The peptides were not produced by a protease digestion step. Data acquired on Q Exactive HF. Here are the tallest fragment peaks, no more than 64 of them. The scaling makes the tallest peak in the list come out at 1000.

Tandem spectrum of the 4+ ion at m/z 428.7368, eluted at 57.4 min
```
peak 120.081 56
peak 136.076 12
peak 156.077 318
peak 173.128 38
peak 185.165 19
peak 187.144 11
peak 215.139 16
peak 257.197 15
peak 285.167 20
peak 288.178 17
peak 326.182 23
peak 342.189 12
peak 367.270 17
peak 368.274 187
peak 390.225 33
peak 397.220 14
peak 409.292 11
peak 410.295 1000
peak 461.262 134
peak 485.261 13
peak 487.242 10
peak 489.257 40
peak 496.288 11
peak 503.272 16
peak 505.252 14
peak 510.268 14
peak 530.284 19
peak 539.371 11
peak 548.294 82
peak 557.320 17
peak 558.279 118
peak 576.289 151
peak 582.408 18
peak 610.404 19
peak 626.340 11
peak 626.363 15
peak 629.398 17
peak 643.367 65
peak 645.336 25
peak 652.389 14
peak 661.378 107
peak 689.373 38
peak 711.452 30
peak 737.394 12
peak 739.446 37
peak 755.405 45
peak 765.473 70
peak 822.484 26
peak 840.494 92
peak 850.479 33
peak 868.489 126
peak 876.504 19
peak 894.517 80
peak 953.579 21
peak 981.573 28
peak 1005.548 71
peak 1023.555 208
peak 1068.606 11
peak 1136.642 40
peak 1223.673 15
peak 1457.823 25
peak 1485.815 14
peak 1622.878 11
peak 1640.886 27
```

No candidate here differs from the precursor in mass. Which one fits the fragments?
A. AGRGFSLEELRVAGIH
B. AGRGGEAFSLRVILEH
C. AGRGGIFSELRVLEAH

A

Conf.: confident
Assigned peaks: {"imm F": 120.08, "y1": 156.08, "b3": 285.17, "y3": 326.18, "b4": 342.19, "y4": 397.22, "a5": 461.26, "internal LEEL": 485.26, "b5": 489.26, "y5": 496.29, "y9-H2O^2": 503.27, "a6": 548.29, "b6-H2O": 558.28, "b6": 576.29, "y6": 652.39, "a7": 661.38, "b7": 689.37, "y7": 765.47, "y8-H2O": 876.50, "y8": 894.52, "y9-H2O": 1005.55, "y9": 1023.56, "y10": 1136.64, "y11": 1223.67, "y15-H2O": 1622.88, "y15": 1640.89}